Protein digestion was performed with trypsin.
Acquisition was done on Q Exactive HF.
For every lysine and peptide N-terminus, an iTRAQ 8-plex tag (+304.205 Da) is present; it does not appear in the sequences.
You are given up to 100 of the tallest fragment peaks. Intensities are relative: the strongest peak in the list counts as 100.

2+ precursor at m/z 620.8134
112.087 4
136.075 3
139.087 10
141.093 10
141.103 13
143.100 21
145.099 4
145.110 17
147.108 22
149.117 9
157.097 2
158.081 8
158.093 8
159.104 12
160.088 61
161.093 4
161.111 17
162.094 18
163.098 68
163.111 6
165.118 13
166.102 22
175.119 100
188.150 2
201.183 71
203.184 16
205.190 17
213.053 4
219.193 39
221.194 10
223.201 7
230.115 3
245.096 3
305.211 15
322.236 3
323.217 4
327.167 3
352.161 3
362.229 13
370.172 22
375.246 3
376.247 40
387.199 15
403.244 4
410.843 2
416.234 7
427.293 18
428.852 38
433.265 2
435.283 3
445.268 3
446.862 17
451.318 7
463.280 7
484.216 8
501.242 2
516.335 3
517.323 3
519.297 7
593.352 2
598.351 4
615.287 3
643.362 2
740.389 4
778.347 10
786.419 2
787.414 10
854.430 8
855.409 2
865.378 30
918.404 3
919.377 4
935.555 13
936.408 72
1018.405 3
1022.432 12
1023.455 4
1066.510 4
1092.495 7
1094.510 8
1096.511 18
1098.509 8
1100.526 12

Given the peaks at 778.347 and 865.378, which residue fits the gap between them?
The residue matching the gap of 87.031 is serine (S), residue mass 87.032.

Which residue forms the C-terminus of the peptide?
Arginine (R)

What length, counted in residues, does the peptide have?
Peptide length = 8 residues.

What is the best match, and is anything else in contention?
ASYNNPDR
Est. probability: 99%

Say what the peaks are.
Imm-R-NH3 (112.087); Imm-Y (136.075); y_1-NH3 (158.093); y_1 (175.119); intact tag (305.211); y_3-NH3 (370.172); b_1 (376.247); y_3 (387.199); a_2 (435.283); b_2-H2O (445.268); b_2 (463.280); y_4-NH3 (484.216); y_4 (501.242); a_3 (598.351); y_5 (615.287); b_4 (740.389); y_6 (778.347); b_5 (854.430); y_7 (865.378); b_7 (1066.510)

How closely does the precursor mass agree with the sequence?
-2.3 ppm, based on a calculated m/z of 620.8148.

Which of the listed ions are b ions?
b1, b2, b4, b5 and b7.